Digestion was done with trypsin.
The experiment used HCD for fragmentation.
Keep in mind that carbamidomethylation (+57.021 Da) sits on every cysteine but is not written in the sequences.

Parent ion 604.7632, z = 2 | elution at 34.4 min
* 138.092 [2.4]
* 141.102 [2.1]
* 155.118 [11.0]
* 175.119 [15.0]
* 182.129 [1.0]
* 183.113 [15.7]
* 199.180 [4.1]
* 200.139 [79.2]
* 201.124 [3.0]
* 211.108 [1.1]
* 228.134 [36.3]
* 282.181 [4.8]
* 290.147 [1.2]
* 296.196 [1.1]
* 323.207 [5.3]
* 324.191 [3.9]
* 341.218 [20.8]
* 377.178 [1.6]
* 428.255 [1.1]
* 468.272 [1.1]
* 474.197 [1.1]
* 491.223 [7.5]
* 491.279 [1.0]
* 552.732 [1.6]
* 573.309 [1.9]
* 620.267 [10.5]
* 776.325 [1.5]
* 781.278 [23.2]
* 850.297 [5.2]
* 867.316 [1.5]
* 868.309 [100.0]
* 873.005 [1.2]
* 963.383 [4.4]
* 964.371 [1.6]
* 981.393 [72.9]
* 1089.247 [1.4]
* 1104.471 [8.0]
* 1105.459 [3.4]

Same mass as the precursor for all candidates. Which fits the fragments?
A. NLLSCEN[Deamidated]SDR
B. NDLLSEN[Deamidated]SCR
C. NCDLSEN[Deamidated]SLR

A; NLLSCEN[Deamidated]SDR. Count of matched b and y ions: 9 for A, 1 for B and 1 for C.

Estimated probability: 0.99
Fragment ions:
ion	m/z
y7	868.31
a2	200.14
y8	981.39
b2	228.13
y6	781.28
b3	341.22
internal LS-H2O	183.11
y1	175.12
b3-H2O	323.21
y7-H2O	850.30
y8-H2O	963.38
b3-NH3	324.19
internal LS	201.12
y3	377.18
y8-NH3	964.37
y2	290.15
y4-H2O	474.20
b2-NH3	211.11
b4	428.26